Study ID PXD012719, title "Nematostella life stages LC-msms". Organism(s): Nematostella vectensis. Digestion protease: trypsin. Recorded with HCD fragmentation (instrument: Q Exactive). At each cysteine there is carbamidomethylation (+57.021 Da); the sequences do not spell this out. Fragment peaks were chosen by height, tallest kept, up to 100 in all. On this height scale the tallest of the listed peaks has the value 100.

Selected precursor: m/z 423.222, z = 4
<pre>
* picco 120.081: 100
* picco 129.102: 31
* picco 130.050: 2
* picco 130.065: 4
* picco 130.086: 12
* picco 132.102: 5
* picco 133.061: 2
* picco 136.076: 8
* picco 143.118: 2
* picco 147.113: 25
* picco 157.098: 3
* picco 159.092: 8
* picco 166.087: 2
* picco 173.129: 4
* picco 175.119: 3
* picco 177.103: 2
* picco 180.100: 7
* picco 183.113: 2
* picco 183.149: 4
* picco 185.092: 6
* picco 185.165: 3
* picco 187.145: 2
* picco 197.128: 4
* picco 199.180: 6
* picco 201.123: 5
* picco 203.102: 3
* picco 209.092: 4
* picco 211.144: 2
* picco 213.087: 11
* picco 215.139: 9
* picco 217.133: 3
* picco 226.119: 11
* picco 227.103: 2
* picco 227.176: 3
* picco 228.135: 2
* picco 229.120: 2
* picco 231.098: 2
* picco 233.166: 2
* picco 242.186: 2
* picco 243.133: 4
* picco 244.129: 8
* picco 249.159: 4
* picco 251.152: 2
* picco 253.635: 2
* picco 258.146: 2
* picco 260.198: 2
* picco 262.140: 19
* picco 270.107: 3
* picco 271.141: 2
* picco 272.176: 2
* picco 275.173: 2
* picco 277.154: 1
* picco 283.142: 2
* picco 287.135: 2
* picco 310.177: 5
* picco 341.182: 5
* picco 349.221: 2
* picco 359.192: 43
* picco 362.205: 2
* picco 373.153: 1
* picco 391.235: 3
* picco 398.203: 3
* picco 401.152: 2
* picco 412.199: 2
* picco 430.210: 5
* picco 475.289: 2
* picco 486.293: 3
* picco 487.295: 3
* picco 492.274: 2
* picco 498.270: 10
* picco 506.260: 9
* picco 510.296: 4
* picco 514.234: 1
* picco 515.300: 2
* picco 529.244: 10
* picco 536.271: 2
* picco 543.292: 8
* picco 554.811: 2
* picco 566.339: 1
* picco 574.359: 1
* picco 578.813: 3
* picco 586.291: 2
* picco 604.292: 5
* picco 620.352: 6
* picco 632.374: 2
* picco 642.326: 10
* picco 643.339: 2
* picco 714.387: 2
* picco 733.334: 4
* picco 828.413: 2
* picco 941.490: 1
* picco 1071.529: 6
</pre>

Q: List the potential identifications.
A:
* DKWLKPDGMLFPDK | secure, 99%

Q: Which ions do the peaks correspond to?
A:
147.113: y(1)
262.140: y(2)
359.192: y(3)
180.100: y(3)++
506.260: y(4)
253.635: y(4)++
310.177: y(5)++
244.129: b(2)
430.210: b(3)
543.292: b(4)
1071.529: b(9)
536.271: b(9)++
129.102: y(1)-H2O
130.086: y(1)-NH3
341.182: y(3)-H2O
226.119: b(2)-H2O
227.103: b(2)-NH3
412.199: b(3)-H2O
515.300: a(4)
185.092: int. PD-CO
213.087: int. PD
242.186: int. LK
270.107: int. PDG
398.203: int. KPDG
401.152: int. PDGM
514.234: int. PDGML
120.081: immonium F
159.092: immonium W

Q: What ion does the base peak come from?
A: m/z 120.081 is due to immonium F, that is, the immonium ion of phenylalanine.

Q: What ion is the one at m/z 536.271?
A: The ion b(9)++ gives the peak at m/z 536.271; it corresponds to the first 9 residues (DKWLKPDGM), charge 2+.

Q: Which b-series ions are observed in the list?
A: b2, b3, b4 and b9.

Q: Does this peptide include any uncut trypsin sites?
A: Yes; the enzyme missed 1, after K2.